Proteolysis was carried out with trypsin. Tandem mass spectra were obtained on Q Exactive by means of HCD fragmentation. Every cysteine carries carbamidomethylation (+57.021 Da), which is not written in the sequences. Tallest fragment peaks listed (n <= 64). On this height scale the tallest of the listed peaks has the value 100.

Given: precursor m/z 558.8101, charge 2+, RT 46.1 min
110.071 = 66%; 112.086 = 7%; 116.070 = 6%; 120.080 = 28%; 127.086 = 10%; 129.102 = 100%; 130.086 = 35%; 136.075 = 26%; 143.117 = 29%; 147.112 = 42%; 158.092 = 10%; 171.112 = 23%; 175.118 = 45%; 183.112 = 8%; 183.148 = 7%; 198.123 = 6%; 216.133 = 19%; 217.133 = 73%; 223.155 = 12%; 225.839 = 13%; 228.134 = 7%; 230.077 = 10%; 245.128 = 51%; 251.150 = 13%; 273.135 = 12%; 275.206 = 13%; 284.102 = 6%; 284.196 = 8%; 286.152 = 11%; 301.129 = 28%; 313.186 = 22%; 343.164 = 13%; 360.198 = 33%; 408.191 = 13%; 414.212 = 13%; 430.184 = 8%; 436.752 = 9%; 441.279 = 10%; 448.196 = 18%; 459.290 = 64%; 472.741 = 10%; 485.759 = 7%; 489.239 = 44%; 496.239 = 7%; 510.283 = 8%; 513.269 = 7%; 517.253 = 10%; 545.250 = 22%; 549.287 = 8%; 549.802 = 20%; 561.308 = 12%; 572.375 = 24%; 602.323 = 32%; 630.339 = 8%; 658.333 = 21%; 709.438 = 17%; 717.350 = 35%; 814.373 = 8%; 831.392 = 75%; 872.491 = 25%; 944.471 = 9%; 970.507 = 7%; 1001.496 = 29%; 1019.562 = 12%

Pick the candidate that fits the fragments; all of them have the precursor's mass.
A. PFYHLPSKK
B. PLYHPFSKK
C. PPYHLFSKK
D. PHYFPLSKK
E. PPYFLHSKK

It is A, PFYHLPSKK. Per candidate, the matched b and y ions number 15 for A, 6 for B, 6 for C, 8 for D and 6 for E.

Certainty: almost certain, 99%
Fragment annotation: 110.07 -> immonium H, 120.08 -> immonium F, 129.10 -> y1-H2O, 130.09 -> y1-NH3, 136.08 -> immonium Y, 147.11 -> y1, 198.12 -> internal SK-H2O, 216.13 -> internal SK, 217.13 -> a2, 223.16 -> internal HL-CO, 245.13 -> b2, 251.15 -> internal HL, 273.14 -> internal YH-CO, 275.21 -> y2, 301.13 -> internal YH, 313.19 -> internal PSK, 408.19 -> b3, 414.21 -> internal YHL, 436.75 -> y7++, 441.28 -> y4-H2O, 448.20 -> internal FYH, 459.29 -> y4, 485.76 -> b8++, 510.28 -> y8++, 517.25 -> a4, 545.25 -> b4, 549.80 -> precursor-H2O++, 572.38 -> y5, 630.34 -> a5, 658.33 -> b5, 709.44 -> y6, 872.49 -> y7, 970.51 -> b8, 1019.56 -> y8